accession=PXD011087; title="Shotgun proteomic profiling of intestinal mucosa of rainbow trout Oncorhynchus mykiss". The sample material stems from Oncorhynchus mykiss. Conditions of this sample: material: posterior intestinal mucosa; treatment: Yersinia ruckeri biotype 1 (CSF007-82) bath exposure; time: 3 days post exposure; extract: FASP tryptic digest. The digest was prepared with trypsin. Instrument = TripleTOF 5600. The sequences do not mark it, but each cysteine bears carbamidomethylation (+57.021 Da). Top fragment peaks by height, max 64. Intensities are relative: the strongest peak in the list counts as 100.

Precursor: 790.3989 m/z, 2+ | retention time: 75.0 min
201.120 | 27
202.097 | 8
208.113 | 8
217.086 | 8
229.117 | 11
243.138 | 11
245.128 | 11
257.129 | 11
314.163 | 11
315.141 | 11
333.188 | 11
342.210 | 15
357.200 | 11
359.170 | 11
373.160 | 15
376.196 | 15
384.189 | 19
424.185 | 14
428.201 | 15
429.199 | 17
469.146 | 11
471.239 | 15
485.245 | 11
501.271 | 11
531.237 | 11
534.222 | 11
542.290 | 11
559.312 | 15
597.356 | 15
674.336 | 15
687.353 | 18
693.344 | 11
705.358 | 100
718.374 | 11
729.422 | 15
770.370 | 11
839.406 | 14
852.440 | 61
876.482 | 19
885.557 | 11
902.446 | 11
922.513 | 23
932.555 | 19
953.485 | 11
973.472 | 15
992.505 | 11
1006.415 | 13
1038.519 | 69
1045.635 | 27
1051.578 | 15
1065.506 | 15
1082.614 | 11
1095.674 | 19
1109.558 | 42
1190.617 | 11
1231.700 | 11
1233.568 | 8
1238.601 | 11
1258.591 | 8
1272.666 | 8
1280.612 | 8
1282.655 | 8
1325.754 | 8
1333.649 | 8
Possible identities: {"LDLEAWFPGSAAFR": "firm, 99%"}
Modified residues: none | Matched intensity: 41% | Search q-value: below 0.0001 | Residues the ladder does not order: L1-D2, P8-A12, F13-R14
Peak annotations:
| m/z | ion |
|---|---|
| 201.120 | a2 |
| 229.117 | b2 |
| 376.196 | y3-NH3 |
| 384.189 | internal-PGSAA |
| 429.199 | internal-DLEA |
| 471.239 | b4 |
| 542.290 | b5 |
| 687.353 | y7-H2O |
| 705.358 | y7 |
| 852.440 | y8 |
| 1038.519 | y9 |
| 1109.558 | y10 |
| 1238.601 | y11 |
| 1258.591 | b12 |
| 1333.649 | y12-H2O |